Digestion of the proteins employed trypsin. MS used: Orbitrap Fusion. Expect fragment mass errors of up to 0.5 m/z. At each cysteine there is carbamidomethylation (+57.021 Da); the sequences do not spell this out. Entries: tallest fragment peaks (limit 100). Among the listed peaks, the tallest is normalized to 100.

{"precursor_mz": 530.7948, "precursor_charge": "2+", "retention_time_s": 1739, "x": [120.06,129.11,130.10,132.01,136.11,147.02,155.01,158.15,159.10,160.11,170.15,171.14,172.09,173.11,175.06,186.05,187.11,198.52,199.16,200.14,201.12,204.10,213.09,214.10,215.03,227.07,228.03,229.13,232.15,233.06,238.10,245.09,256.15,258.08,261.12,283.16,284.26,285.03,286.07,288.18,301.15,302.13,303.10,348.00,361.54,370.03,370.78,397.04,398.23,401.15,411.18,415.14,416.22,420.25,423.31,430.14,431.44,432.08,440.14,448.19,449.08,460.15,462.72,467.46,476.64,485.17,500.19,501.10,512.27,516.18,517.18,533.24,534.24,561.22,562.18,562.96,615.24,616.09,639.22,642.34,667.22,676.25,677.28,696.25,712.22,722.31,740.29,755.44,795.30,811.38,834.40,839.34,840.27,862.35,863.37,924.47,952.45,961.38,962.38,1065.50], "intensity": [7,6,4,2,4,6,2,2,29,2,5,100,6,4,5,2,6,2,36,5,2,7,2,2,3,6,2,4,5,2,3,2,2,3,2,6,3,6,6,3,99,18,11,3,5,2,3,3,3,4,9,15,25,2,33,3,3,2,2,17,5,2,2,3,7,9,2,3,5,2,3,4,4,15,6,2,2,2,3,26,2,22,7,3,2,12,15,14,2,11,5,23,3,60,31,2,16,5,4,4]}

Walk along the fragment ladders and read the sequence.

Precursor (2+) at m/z 530.7948: neutral mass 1059.575 Da.

Stepping through the y ions from the C-terminus, beginning from water plus a proton (19.018):
y1 147.02: +128.00 = K/Q
y2 204.10: +57.08 = G
y3 301.15: +97.05 = P
y4 448.19: +147.04 = F
y5 561.22: +113.03 = L/I
y6 676.25: +115.03 = D
y7 862.35: +186.10 = W
y8 961.38: +99.03 = V
From the end of the y ladder to the whole peptide (MH+): 99.20 = V

From a start of one proton (1.007), the b ions read from the N-terminal end:
b2 199.16: +198.15 = a gap, perhaps P + T, or V + V
b4 500.19: +301.03 = a gap, perhaps D + W

The match is VVWDLFPGK (calculated mass 1059.575 Da). The ladders do not distinguish L from I or K from Q.

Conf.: 99%
What each peak is: 120.06: imm(F), 147.02: y1+, 159.10: imm(W), 171.14: a2+, 186.05: y2-H2O+, 199.16: b2+, 204.10: y2+, 301.15: y3+, 448.19: y4+, 449.08: y4+ M+1, 500.19: b4+, 561.22: y5+, 562.18: y5+ M+1, 676.25: y6+, 677.28: y6+ M+1, 839.34: b7-H2O+, 840.27: b7-H2O+ M+1, 862.35: y7+, 863.37: y7+ M+1, 961.38: y8+